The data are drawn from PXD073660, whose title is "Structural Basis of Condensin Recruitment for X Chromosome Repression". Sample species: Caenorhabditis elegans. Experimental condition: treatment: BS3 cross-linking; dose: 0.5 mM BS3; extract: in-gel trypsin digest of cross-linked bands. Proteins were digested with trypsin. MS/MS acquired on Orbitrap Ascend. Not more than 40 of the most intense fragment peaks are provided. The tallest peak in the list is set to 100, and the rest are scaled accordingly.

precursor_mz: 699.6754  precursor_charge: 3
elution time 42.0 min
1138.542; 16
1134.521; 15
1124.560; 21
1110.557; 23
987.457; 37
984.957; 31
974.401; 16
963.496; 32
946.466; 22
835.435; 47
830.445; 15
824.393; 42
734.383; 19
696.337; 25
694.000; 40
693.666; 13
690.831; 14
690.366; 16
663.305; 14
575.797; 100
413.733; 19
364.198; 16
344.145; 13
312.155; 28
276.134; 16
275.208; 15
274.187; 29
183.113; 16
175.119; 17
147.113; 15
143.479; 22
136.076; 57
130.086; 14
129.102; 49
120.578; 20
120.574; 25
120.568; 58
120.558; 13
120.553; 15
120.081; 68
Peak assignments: 120.081 imm F, 129.102 y1-H2O, 130.086 y1-NH3, 136.076 imm Y, 147.113 y1, 275.208 y2, 276.134 int FQ, 693.666 precursor-H2O 3+, 694.000 precursor-NH3 3+, 696.337 b5, 734.383 y6, 824.393 b6, 835.435 y7, 946.466 y8-NH3, 963.496 y8, 984.957 y15 2+, 987.457 b7, 1110.557 y9, 1134.521 b8
Match: KYE[+57.0215]AFQYFQTC[+57.0215]EAVKK
Certainty: 0.70
Other possibilities: none close